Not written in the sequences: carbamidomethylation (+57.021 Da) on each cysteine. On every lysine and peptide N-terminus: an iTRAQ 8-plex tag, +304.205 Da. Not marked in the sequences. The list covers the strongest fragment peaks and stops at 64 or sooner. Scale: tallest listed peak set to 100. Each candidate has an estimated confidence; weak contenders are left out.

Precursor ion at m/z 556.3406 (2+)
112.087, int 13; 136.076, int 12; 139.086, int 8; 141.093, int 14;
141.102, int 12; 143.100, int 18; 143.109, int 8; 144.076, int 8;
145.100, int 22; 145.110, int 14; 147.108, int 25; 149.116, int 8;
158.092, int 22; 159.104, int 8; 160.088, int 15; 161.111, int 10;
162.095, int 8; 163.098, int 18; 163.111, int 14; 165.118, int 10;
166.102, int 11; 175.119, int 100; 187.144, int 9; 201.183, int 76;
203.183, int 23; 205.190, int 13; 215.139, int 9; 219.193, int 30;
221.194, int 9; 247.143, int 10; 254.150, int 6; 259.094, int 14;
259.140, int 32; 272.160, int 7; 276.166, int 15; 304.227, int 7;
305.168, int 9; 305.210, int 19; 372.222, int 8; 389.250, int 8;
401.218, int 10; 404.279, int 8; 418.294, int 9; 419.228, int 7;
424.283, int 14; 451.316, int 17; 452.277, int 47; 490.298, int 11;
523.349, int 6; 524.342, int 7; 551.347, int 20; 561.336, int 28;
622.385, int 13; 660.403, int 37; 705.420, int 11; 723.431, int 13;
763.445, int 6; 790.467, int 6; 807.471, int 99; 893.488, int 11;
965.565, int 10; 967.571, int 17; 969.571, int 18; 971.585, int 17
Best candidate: FVATITR (firm, 99%)
Calculated monoisotopic mass: 1110.6704 Da
Mass error: -3.4 ppm
Explained intensity: 38%
Bond coverage: 6 of 6
Taxon: Microcystis aeruginosa
Precursor neutral mass: 1110.667 Da
Stretches of unproven order: none
Matched peaks: {"175.119": "y1", "276.166": "y2", "389.250": "y3", "490.298": "y4", "561.336": "y5", "660.403": "y6", "452.277": "b1", "551.347": "b2", "622.385": "b3", "723.431": "b4", "158.092": "y1-NH3", "259.140": "y2-NH3", "372.222": "y3-NH3", "705.420": "b4-H2O", "424.283": "a1", "523.349": "a2", "254.150": "int(VAT-H2O)", "272.160": "int(VAT)", "112.087": "immonium R-NH3", "305.210": "tag ion"}

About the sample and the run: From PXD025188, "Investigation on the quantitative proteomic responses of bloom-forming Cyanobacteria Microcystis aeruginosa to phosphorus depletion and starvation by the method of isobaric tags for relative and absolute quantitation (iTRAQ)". organism=Microcystis aeruginosa. Experimental condition: strain: FACHB-905; material: cells; medium: BG-11 with varied phosphorus; time: 7 days; mixed conditions: phosphorus 5.4 mg/L (2 replicates), 0.054 mg/L (3 replicates), 0 mg/L (3 replicates); fraction: SCX fraction 5. Protein cleavage by trypsin. The spectra come from Q Exactive HF, and fragmentation was by HCD.